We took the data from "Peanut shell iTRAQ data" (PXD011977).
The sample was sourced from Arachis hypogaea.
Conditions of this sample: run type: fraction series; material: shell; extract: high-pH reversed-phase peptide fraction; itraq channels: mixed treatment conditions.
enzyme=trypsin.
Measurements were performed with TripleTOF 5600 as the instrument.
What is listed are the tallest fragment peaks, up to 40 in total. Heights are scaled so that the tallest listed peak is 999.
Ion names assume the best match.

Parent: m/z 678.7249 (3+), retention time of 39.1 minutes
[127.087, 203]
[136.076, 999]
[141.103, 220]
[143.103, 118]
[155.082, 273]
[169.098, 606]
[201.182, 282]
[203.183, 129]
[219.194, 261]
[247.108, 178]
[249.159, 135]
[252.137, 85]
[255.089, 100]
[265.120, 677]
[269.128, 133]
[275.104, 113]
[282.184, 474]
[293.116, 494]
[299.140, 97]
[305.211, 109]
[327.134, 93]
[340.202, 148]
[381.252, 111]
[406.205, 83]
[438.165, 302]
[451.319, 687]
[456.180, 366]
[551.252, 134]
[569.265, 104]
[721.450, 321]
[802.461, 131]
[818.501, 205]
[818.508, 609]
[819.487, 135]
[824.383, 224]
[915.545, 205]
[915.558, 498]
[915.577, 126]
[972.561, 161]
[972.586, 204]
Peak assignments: 127.087 -> int(GP-CO); 136.076 -> immonium Y; 141.103 -> int(PA-CO); 155.082 -> int(GP); 169.098 -> int(PA); 252.137 -> int(GPP); 265.120 -> a(2)+; 269.128 -> int(PGGG); 275.104 -> b(2)-H2O+; 282.184 -> int(LPA); 293.116 -> b(2)+; 299.140 -> int(YY-CO); 327.134 -> int(YY); 381.252 -> int(PAIV); 438.165 -> b(3)-H2O+; 451.319 -> y(1)+; 456.180 -> b(3)+; 551.252 -> b(4)-H2O+; 569.265 -> b(4)+; 721.450 -> y(5)+; 818.501 -> y(6)+; 915.558 -> y(7)+; 972.586 -> y(8)+
Assignment: EYYILPAIVGPPGGGVK[+304.2054], 0.99
Theoretical neutral mass: 2033.1504 Da | Explained intensity: 70% | From protein: Uncharacterized protein (Ahy_B05g074262, A0A444YYD4) | Position in protein: 35-51 | Protein's organism: Arachis hypogaea | Order not shown by the fragments: E1-Y2, L5-V9, G13-V16